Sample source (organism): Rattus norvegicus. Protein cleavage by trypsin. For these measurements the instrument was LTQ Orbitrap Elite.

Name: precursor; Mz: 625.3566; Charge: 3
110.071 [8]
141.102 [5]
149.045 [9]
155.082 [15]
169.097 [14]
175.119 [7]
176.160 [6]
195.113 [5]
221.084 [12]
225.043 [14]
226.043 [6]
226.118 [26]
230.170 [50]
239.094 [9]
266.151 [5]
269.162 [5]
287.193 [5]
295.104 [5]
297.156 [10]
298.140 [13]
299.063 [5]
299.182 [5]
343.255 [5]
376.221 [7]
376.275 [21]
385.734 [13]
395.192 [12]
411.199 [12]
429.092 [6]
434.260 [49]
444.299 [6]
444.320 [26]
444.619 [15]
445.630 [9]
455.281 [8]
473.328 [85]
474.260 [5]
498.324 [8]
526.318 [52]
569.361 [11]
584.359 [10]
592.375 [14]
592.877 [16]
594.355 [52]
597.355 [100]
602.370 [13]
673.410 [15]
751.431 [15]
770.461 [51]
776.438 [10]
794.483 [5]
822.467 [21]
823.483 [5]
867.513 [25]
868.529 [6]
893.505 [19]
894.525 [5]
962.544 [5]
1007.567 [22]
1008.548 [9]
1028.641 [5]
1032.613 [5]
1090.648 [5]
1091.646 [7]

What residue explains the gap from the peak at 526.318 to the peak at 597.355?
A difference of 71.037 is observed; it matches alanine (A), residue mass 71.037.

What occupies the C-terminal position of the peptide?
The residue is lysine (K).

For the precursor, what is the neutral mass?
(m/z − 1.00728) × 3 = 1873.048 Da.

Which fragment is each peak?
597.355 = b5+, 473.328 = y2+, 526.318 = b4+, 770.461 = y5+, 230.170 = whole tag, 434.260 = y6++, 226.118 = int. APG, 867.513 = y6+, 376.275 = y1+, 822.467 = b8+, 893.505 = b9+, 751.431 = b7+, 155.082 = int. PG, 673.410 = y4+, 169.097 = int. PA, 385.734 = y5++, 602.370 = y3+, 298.140 = int. PAE, 395.192 = int. PPAE, 411.199 = int. PGAAN, 569.361 = a5+, 584.359 = y3-H2O+, 297.156 = int. AAPG, 498.324 = a4+, 455.281 = b3+, 141.102 = int. PA-CO, 266.151 = int. PPA, 195.113 = int. PP, 287.193 = b1+

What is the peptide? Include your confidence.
{"[TMT6plex]-GPAAAPGAANPPAEPK[TMT6plex]": "99%"}

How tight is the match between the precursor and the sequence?
By calculation the m/z is 625.3561, which means an error of +0.9 ppm.

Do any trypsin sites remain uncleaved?
Zero missed sites.

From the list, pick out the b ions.
b1, b3, b4, b5, b7, b8 and b9.

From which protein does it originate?
Ubiquilin 2 (Ubqln2, D4AA63), residues 16 to 31.